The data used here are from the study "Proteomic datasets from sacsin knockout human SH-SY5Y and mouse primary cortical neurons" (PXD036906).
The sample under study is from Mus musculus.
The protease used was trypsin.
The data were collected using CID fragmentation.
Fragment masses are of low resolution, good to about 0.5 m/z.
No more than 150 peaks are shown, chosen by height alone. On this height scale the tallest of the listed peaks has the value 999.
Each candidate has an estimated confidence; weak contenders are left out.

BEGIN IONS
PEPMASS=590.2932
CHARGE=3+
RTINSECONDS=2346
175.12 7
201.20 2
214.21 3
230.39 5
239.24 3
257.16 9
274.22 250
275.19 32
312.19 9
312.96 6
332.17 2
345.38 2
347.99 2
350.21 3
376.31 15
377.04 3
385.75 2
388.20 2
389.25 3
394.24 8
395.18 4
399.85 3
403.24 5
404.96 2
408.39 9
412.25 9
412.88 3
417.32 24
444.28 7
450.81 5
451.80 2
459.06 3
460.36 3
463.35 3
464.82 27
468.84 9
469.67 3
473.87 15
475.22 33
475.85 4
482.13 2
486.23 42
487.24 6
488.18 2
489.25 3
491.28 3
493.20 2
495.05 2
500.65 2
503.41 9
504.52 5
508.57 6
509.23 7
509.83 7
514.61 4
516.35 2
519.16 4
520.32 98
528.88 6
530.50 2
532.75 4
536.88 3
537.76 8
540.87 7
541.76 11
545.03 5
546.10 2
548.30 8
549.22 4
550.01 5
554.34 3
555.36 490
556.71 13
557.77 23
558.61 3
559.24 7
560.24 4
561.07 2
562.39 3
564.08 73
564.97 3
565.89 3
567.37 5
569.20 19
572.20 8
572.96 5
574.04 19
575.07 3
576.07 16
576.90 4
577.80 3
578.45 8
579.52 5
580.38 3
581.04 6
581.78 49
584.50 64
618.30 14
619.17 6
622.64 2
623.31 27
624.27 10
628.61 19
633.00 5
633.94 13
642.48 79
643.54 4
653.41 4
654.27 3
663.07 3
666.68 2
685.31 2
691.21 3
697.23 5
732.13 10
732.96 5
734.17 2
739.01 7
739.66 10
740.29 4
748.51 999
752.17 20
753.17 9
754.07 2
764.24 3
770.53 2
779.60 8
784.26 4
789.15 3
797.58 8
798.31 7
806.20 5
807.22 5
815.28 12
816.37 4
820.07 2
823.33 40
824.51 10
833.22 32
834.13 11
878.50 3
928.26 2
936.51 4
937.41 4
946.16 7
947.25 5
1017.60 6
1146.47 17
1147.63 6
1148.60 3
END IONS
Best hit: (tmt)-SADDNTLAEHPDVR
Confidence: 0.99
Runners-up: none found
Modified residues: a TMT 6/10/11-plex tag on the N-terminus
Formula: C70[13C]4H118N21[15N]O28
Precursor mass error: -0.7 ppm
Explained intensity: 52%
Bonds covered: 5 of 13
Protein's organism: Mus musculus
Observed mass: 1767.858 Da
Order not shown by the fragments: S1-T6, A8-E9, P11-D12, V13-R14
Identified fragments:
m/z 274.22: y2
m/z 486.23: y4
m/z 623.31: y5
m/z 823.33: y7
m/z 833.22: b6
m/z 642.48: b10++
m/z 748.51: b12++
m/z 464.82: b7-H2O++
m/z 475.22: a3
m/z 584.50: precursor-H2O+++
m/z 487.24: y4 isotope
m/z 624.27: y5 isotope
m/z 824.51: y7 isotope
m/z 834.13: b6 isotope